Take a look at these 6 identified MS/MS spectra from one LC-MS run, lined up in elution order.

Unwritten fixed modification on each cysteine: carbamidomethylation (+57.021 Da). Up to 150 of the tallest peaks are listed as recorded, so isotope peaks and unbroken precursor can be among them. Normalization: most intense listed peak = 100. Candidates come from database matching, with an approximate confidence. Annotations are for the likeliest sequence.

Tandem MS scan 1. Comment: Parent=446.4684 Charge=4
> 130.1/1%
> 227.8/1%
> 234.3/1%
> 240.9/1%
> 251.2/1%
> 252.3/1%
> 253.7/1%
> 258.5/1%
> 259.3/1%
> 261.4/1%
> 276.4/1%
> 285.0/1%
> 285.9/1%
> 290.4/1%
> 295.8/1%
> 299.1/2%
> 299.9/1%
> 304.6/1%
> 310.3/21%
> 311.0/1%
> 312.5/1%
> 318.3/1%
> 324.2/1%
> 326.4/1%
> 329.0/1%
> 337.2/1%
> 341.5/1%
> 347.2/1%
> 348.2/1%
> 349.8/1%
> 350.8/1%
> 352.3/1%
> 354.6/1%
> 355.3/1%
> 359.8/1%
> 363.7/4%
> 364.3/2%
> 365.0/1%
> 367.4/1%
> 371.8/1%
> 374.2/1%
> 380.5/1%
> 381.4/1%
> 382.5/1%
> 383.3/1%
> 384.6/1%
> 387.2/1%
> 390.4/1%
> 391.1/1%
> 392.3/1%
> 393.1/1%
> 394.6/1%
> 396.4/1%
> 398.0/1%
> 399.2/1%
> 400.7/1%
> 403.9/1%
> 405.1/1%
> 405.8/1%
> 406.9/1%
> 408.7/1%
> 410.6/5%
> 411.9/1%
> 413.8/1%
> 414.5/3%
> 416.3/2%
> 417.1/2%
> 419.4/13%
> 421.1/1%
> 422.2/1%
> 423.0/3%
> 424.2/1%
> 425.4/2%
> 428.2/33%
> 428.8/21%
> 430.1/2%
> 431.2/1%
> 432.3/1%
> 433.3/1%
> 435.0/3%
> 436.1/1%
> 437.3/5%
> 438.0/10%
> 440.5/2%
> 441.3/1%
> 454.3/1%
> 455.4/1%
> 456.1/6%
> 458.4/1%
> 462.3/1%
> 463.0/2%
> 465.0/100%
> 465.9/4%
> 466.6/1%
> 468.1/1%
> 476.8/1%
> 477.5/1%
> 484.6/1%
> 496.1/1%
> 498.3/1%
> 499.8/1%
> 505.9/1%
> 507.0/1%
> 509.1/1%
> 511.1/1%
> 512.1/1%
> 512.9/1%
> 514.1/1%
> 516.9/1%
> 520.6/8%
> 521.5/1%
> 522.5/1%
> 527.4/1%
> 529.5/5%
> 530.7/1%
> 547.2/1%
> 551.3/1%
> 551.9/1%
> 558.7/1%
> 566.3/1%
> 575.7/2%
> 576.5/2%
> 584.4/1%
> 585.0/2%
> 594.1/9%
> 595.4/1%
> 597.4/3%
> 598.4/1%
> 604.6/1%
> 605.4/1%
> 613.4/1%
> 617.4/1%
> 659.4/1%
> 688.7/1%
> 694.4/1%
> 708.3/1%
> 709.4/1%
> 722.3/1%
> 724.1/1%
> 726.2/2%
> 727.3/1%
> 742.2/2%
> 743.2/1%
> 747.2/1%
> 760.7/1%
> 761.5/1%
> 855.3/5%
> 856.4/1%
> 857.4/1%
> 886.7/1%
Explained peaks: y9(3+) at 310.3; b6(2+) at 363.7; b4-18 or b7-18(2+) at 419.4; b7(2+) at 428.2; b4 at 437.3; y9-18(2+) at 456.1; y9(2+) at 465.0; y10(2+) at 529.5; y11-18(2+) at 585.0; y11(2+) at 594.1; b5 at 597.4; b5 M+1 at 598.4; b7 at 855.3; b7 M+1 at 856.4
What it could be:
- IHEGCEEPATHNALAK(+6) | 90%
Modified residues: a heavy SILAC label on K16
Intensity explained: 60%
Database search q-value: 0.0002

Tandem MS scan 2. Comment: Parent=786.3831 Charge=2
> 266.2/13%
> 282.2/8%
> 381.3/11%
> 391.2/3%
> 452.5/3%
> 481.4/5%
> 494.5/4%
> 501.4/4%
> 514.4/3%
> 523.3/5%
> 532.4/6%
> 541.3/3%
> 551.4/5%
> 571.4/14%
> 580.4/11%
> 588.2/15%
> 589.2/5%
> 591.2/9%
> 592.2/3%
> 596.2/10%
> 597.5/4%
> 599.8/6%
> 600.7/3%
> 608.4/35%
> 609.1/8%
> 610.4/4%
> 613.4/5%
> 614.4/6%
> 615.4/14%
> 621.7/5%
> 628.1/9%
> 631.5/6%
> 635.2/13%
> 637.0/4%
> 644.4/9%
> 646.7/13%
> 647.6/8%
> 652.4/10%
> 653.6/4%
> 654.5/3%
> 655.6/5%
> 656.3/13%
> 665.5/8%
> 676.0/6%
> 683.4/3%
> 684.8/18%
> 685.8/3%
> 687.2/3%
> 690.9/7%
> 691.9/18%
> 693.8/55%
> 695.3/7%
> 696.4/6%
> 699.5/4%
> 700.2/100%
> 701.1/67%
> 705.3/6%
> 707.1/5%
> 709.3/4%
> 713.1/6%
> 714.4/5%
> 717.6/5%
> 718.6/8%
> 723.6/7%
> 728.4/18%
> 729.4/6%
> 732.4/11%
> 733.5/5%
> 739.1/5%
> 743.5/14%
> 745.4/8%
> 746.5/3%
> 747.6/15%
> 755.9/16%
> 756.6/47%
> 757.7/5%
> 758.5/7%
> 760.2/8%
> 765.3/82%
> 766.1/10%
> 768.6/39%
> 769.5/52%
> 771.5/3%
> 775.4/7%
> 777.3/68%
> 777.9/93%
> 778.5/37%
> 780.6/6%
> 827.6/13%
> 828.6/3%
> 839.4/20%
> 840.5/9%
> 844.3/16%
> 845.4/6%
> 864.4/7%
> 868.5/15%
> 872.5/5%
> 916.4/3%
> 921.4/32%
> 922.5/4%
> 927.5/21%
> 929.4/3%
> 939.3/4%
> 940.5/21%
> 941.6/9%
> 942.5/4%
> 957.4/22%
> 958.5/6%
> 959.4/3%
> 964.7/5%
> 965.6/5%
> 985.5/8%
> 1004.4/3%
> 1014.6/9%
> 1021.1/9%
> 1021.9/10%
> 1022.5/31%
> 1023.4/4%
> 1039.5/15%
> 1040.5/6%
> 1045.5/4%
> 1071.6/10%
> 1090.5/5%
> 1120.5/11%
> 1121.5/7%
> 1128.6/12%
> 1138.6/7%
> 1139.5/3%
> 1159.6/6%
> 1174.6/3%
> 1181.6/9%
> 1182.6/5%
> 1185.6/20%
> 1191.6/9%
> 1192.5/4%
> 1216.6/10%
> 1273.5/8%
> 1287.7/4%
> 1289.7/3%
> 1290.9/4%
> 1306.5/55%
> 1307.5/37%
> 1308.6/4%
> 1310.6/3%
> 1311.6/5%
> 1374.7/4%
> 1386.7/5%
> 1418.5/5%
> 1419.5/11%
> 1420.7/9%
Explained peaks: y2 at 266.2; y3 at 381.3; b3 at 391.2; b5-17 or y10(2+) at 591.2; b10(2+) at 596.2; y5 at 615.4; y6 at 728.4; y6 M+1 at 729.4; p-18(2+) at 777.3; y7 at 827.6; y7 M+1 at 828.6; b7 at 844.3; b7 M+1 at 845.4; a8 at 929.4; b8-18 at 939.3; b8 at 957.4; b8 M+1 at 958.5; b9 at 1120.5; b9 M+1 at 1121.5; y10 at 1181.6; y10 M+1 at 1182.6; b10 at 1191.6; b10 M+1 at 1192.5; b11 at 1306.5; b11 M+1 at 1307.5; y11 at 1310.6; b12 at 1419.5; b12 M+1 at 1420.7
What it could be:
- FNECGHVLYADIK(+6) | 99%
Modified residues: a heavy SILAC label on K13
Intensity explained: 21%
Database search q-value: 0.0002
Source protein: Heterogeneous nuclear ribonucleoprotein M (Hnrnpm, Q9D0E1)

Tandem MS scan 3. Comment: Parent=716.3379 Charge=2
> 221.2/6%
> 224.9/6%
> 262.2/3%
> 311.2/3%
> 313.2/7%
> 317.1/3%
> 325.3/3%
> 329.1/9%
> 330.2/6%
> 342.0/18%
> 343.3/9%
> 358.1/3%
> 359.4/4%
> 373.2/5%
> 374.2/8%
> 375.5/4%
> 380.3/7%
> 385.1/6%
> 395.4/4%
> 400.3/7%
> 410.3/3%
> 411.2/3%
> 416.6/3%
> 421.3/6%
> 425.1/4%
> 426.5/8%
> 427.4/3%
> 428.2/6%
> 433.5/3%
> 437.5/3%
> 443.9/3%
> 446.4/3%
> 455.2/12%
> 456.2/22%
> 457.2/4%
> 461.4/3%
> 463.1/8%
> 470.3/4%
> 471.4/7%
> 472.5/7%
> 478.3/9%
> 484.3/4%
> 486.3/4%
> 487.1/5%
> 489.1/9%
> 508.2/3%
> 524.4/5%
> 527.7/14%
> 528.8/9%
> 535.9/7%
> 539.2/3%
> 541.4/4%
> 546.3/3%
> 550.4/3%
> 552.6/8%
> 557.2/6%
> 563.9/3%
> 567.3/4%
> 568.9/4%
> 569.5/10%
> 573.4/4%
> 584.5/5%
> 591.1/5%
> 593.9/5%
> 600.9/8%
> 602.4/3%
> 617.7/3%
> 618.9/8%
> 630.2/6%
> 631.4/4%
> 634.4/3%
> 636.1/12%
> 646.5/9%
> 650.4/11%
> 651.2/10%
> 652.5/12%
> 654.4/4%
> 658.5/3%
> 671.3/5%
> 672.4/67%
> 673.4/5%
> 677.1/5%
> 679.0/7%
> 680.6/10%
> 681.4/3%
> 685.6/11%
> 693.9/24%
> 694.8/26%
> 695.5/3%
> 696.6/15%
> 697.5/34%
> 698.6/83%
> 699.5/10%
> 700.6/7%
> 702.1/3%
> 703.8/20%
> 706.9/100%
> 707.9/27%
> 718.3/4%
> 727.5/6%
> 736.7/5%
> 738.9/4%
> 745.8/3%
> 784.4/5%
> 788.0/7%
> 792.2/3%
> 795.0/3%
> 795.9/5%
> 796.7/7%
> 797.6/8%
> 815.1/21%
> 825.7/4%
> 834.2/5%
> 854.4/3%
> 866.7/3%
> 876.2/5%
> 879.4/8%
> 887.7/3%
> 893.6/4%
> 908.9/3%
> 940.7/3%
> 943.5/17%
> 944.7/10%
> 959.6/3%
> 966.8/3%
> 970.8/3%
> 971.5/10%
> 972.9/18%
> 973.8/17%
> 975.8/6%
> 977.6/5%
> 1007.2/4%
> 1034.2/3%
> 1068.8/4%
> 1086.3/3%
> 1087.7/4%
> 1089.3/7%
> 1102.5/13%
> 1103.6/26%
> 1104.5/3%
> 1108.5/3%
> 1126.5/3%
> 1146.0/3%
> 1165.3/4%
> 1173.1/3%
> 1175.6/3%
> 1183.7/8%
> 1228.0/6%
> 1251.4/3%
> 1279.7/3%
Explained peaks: b3-18 at 311.2; y3 at 325.3; b3 at 329.1; b4 at 489.1; y5 at 539.2; b5 at 636.1; y7 at 697.5; p-18(2+) at 706.9; y9 at 943.5; y9 M+1 at 944.7; y10 at 1103.6; y10 M+1 at 1104.5
What it could be:
- CPACFVGTITGDK(+6) | 95%
Modified residues: a heavy SILAC label on K13
Intensity explained: 18%
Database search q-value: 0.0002
Source protein: Phosphoribosylformylglycinamidine synthase (Pfas, Q5SUR0)

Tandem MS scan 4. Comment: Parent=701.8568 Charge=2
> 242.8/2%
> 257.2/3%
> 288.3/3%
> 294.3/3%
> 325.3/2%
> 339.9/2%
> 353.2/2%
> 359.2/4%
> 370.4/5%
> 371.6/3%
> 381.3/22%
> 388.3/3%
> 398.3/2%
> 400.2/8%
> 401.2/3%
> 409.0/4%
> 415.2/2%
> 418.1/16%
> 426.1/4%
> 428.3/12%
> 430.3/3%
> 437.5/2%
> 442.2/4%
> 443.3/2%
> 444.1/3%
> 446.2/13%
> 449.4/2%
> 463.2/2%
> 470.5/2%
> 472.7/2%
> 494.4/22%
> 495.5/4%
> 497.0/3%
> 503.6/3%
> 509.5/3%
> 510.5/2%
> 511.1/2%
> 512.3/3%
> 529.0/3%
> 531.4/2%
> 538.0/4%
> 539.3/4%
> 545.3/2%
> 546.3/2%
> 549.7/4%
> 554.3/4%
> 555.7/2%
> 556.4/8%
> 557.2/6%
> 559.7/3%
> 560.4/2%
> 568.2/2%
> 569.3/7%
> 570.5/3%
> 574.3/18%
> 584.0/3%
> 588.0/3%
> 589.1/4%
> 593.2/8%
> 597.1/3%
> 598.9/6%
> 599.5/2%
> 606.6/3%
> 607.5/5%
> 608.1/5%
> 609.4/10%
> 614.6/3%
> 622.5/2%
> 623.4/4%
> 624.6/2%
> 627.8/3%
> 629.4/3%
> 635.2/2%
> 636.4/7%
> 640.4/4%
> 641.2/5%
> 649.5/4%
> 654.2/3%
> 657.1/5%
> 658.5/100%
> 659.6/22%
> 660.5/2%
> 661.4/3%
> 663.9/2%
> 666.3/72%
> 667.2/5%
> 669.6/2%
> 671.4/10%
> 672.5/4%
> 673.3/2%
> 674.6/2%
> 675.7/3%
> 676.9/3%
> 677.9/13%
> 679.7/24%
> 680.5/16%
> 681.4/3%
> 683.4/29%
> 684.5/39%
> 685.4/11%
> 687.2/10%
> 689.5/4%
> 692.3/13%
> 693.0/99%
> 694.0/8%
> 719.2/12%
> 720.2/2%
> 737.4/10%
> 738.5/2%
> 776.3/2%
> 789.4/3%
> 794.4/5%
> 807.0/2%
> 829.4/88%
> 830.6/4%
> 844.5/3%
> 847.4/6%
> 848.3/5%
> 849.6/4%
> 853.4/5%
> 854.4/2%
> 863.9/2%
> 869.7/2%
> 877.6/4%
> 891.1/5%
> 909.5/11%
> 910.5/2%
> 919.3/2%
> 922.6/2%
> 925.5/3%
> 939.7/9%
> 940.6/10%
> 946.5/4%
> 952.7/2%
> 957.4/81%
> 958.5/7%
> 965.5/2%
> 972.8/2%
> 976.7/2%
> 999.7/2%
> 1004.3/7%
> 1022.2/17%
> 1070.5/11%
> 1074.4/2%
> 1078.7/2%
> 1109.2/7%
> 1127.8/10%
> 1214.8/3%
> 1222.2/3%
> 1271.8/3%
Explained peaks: y2 at 294.3; y3 at 381.3; a5 at 418.1; b5-18 at 428.3; b5 at 446.2; y4 at 494.4; y4 M+1 at 495.5; b6 at 574.3; y5 at 609.4; y6 at 666.3; y6 M+1 at 667.2; p-18(2+) at 693.0; b7-18 at 719.2; b7 at 737.4; b7 M+1 at 738.5; b8 at 794.4; y7 at 829.4; b9 at 909.5; b9 M+1 at 910.5; y8-17 at 940.6; y8 at 957.4; y8 M+1 at 958.5; y9 at 1070.5; y10 at 1127.8
What it could be:
- MGSGIQYGDISLR(+6) | 99%
Modified residues: a heavy SILAC label on R13
Intensity explained: 44%
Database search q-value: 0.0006
Source protein: Ras-related protein Rab-4B (Rab4b, Q91ZR1)

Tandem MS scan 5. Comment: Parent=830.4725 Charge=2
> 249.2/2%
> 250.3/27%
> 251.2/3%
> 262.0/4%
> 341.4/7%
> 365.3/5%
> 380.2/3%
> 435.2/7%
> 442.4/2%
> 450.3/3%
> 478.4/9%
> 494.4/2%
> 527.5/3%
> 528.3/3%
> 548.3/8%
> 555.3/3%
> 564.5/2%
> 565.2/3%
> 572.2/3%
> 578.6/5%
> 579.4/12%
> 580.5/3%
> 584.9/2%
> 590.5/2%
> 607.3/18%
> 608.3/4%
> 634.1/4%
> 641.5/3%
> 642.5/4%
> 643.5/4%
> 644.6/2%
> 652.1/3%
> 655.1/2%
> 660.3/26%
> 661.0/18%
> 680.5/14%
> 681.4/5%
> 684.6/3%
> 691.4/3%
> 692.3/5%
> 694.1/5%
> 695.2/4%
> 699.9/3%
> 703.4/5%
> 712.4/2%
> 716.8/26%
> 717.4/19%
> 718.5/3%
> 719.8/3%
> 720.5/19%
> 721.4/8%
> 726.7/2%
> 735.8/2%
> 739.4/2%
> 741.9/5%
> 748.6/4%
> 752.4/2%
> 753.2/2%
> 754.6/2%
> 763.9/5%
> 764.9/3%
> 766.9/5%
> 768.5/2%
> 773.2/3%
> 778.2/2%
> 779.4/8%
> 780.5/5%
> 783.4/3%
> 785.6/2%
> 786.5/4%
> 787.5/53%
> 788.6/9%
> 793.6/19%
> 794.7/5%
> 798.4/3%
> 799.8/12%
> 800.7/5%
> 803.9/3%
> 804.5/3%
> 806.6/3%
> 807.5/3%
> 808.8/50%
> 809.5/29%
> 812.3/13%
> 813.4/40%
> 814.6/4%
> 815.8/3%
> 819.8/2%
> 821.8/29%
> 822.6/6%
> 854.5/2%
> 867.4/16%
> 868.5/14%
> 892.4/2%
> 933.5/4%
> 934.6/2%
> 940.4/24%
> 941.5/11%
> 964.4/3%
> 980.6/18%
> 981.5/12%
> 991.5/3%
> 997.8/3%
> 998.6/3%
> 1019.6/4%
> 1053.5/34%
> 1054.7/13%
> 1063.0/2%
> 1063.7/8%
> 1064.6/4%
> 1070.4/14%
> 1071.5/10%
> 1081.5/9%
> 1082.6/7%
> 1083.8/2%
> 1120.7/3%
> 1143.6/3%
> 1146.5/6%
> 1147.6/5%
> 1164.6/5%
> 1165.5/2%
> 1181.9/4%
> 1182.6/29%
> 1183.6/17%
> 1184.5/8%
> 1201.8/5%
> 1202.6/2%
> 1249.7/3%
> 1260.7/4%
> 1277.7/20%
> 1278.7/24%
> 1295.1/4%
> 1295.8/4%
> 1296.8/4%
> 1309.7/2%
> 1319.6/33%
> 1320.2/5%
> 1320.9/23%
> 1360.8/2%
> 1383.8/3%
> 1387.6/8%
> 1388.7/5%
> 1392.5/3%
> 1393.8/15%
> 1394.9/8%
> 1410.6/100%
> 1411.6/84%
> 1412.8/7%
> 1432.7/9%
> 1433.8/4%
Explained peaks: y2 at 250.3; a4 at 450.3; y4 or b4 at 478.4; y5 at 579.4; y5 M+1 at 580.5; b5 at 607.3; b5 M+1 at 608.3; y11(2+) at 660.3; y6 at 680.5; y6 M+1 at 681.4; a6 at 692.3; b6-17 at 703.4; y12(2+) at 716.8; b6 at 720.5; b6 M+1 at 721.4; y7 at 793.6; y7 M+1 at 794.7; b7 at 867.4; y8 at 940.4; y8 M+1 at 941.5; b8 at 980.6; b8 M+1 at 981.5; y9 at 1053.5; y9 M+1 at 1054.7; b9 at 1081.5; b9 M+1 at 1082.6; y10 or b10 at 1182.6; b11-18 at 1277.7; b11-17 at 1278.7; y11 at 1319.6; b12-17 at 1393.8; b12-17 M+1 at 1394.9; b12 at 1410.6; b12 M+1 at 1411.6; y12 at 1432.7; y12 M+1 at 1433.8
What it could be:
- NIIHELFLTTLDPK(+6) | 99%
Modified residues: a heavy SILAC label on K14
Intensity explained: 49%
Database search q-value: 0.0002
Source protein: Acyl-coenzyme A thioesterase 9, mitochondrial (Acot9, Q9R0X4)

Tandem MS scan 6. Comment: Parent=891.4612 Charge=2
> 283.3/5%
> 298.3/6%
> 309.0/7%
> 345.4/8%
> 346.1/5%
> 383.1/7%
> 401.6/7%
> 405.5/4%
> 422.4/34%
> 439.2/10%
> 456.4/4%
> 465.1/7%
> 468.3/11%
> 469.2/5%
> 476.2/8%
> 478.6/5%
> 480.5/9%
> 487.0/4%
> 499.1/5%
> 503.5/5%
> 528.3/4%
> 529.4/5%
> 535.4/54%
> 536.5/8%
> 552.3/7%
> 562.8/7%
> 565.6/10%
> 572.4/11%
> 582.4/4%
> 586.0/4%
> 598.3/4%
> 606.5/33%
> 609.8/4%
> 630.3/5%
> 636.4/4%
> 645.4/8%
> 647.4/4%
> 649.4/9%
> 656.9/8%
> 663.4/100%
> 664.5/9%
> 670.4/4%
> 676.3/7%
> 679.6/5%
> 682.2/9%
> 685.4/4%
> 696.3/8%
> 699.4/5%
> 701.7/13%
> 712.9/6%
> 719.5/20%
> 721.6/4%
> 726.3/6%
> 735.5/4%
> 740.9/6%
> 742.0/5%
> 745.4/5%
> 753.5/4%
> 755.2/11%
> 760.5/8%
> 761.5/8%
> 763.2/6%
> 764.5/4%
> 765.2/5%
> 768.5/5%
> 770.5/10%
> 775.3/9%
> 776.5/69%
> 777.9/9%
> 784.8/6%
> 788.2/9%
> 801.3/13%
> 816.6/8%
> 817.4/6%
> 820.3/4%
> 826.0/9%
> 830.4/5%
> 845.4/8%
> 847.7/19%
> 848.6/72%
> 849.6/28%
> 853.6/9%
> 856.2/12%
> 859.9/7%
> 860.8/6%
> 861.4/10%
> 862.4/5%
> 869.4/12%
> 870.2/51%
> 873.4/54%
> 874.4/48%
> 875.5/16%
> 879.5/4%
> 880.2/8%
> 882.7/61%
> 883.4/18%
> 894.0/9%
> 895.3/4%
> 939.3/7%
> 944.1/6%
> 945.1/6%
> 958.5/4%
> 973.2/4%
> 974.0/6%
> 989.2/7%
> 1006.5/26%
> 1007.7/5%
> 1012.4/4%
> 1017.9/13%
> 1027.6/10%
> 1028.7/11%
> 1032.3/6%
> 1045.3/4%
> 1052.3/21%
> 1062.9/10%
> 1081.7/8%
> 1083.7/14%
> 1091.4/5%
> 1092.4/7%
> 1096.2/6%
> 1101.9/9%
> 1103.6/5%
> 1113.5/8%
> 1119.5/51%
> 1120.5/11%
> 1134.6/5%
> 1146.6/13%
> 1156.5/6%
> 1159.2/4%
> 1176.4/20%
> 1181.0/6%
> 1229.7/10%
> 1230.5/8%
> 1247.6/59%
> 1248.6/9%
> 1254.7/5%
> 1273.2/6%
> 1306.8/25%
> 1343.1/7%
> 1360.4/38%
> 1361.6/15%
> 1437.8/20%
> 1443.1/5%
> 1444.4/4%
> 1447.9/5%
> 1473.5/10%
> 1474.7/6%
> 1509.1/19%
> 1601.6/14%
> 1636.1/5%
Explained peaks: y3 at 422.4; b4 at 476.2; y4 at 535.4; y4 M+1 at 536.5; y5 at 606.5; b5 at 636.4; y6 at 663.4; y6 M+1 at 664.5; y12(2+) at 719.5; y7 at 776.5; p-18(2+) at 882.7; b8 at 1006.5; b8 M+1 at 1007.7; b9 at 1119.5; b9 M+1 at 1120.5; y10 at 1146.6; b11 at 1247.6; b11 M+1 at 1248.6; y11 at 1306.8; y12 at 1437.8
What it could be:
- CLAMCEQILGALLQR(+6) | 99%
Modified residues: a heavy SILAC label on R15
Intensity explained: 34%
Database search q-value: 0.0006
Source protein: N-acylglucosamine 2-epimerase (Renbp, P82343)

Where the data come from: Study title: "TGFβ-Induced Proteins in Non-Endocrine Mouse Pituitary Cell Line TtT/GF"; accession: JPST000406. The origin of the sample is Mus musculus. The study asks which proteins are induced by TGFβ in the mouse pituitary cell line TtT/GF, which has folliculostellate and pericyte-like properties. SILAC was used: vehicle-treated cells in light medium were mixed with heavy-labelled cells treated with TGFβ or with the TGFβ receptor I inhibitor SB431542, in three experiments, with fractionated samples measured twice. Conditions of this sample: strain: TtT/GF; material: cultured cells; silac mix: vehicle (light) and TGFβ (heavy); fraction: fraction 8. Cleavage enzyme: trypsin. Instrument used: LTQ Orbitrap. Fragment masses are of low resolution, good to about 0.5 m/z.